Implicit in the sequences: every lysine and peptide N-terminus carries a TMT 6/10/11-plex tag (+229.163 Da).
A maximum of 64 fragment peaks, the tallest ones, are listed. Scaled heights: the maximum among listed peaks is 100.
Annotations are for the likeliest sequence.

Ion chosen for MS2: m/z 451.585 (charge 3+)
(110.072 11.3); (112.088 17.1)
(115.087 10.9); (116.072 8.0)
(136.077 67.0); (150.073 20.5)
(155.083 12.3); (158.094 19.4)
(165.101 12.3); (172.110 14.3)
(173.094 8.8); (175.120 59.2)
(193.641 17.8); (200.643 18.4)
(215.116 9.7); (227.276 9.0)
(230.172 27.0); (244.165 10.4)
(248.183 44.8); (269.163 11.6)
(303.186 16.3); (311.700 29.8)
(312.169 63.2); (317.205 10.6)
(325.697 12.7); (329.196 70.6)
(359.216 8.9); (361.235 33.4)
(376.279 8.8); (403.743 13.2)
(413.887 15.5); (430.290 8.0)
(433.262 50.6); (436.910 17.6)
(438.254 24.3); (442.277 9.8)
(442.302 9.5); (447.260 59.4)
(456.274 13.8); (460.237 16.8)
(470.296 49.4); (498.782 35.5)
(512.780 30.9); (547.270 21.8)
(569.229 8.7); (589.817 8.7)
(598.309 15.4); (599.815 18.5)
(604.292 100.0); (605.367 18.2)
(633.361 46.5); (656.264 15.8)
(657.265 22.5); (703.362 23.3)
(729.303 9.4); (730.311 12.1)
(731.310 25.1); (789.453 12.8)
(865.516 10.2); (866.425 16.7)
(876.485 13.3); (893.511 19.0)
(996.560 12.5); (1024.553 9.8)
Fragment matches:
175.120	y1
329.196	y3
165.101	y3(2+)
460.237	y4
547.270	y5
604.292	y6
703.362	y7
866.425	y8
193.641	b1(2+)
244.165	b2(2+)
325.697	b3(2+)
403.743	b5(2+)
893.511	b6
447.260	b6(2+)
1024.553	b7
512.780	b7(2+)
589.817	b9(2+)
158.094	y1-NH3
215.116	y2-NH3
312.169	y3-NH3
470.296	b2-NH3
633.361	b3-NH3
789.453	b5-NH3
876.485	b6-NH3
438.254	b6-H2O(2+)
865.516	a6
996.560	a7
155.083	PG internal
112.088	Imm-R-NH3
136.077	Imm-Y
230.172	whole tag
Match: RTYVGSMPGR
Confidence: confident, 99%
PTMs: only the fixed ones | Elemental formula: C55[13C]4H98N17[15N]O16S | Intensity explained: 61% | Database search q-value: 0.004 | Order not fixed by the main ion series: P8-G9

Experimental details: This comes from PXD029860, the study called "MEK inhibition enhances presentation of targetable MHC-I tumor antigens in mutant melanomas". The material is from Homo sapiens. Sample conditions: strain: SK-MEL-28; material: melanoma cells. enzyme=trypsin. The instrument in this experiment was Orbitrap Exploris 480; ions were fragmented by HCD.